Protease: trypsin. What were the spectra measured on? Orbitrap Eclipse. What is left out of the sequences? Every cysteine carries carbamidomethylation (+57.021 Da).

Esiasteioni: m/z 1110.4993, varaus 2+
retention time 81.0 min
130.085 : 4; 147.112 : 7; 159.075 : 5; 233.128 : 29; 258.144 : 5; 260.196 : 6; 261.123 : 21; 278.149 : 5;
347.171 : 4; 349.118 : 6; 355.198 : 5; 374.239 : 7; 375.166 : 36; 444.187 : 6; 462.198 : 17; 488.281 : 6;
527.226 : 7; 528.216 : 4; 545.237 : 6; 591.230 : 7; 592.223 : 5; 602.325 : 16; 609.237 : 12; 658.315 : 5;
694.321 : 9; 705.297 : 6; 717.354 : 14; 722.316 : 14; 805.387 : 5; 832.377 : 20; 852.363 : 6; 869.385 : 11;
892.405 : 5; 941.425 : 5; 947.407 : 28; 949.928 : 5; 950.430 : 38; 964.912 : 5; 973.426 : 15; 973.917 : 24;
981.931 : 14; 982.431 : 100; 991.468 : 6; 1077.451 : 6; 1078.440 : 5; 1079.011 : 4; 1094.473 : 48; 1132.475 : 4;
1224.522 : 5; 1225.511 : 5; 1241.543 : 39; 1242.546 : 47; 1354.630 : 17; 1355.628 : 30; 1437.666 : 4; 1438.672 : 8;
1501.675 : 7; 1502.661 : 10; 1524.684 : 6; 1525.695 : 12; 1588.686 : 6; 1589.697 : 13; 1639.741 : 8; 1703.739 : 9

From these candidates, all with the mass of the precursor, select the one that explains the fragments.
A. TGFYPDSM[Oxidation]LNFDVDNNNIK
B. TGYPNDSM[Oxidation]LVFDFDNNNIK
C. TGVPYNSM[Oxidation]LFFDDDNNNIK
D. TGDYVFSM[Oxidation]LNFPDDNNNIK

Answer: C
Count of matched b and y ions: 7 for A, 10 for B, 17 for C and 9 for D.

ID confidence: 0.99
Peak assignments:
  147.112 y1
  260.196 y2
  374.239 y3
  488.281 y4
  602.325 y5
  717.354 y6
  832.377 y7
  947.407 y8
  1094.473 y9
  1241.543 y10
  1354.630 y11
  1501.675 y12
  1588.686 y13
  981.931 y16^2
  159.075 b2
  258.144 b3
  355.198 b4
  130.085 y1-NH3
  1077.451 y9-NH3
  1224.522 y10-NH3
  1437.666 y12-CH4SO
  1524.684 y13-CH4SO
  949.928 y16-CH4SO^2
  973.426 y16-NH3^2
  349.118 internal-NSM[Oxidation]
  375.166 internal-PYN
  462.198 internal-PYNS
  609.237 internal-PYNSM[Oxidation]
  722.316 internal-PYNSM[Oxidation]L
  1242.546 y10 13C